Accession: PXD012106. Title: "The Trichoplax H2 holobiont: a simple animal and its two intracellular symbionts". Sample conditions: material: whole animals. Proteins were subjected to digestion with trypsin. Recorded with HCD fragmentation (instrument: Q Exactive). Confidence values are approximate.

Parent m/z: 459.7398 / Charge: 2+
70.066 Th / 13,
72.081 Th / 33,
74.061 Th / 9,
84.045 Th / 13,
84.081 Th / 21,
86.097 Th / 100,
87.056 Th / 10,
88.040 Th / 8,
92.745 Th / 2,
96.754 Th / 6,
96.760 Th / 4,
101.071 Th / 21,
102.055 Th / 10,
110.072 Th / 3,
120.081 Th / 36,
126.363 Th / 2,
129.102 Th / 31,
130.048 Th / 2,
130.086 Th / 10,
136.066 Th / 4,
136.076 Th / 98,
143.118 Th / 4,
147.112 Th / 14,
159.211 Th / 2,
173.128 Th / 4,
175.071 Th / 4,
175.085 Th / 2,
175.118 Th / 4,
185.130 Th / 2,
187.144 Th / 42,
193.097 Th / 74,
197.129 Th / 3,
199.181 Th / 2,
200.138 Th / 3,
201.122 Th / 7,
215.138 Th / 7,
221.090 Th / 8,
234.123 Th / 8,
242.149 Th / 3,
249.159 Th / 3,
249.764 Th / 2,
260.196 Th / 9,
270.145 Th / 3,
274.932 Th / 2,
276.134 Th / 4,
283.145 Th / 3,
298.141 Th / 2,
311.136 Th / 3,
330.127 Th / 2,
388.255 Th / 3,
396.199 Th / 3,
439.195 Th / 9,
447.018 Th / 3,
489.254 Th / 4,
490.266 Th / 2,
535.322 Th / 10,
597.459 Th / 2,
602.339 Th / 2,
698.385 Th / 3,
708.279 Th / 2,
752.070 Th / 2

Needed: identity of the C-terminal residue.
Lysine, K.

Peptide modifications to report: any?
Modifications to report: none.

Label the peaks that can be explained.
immonium Q-NH3 (84.045), immonium K-NH3 (84.081), immonium L/I (86.097), immonium Q (101.071), immonium F (120.081), y1-H2O (129.102), y1-NH3 (130.086), immonium Y (136.076), y1 (147.112), a2 (193.097), b2 (221.090), int. QI (242.149), y2 (260.196), int. FQ (276.134), int. YF-CO (283.145), int. YF (311.136), y3 (388.255), int. YFQ (439.195), y4 (535.322), y5 (698.385)

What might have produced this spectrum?
GYYFQIK
Confidence in the match: 0.98

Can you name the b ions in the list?
b2.

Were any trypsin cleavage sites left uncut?
No site was missed.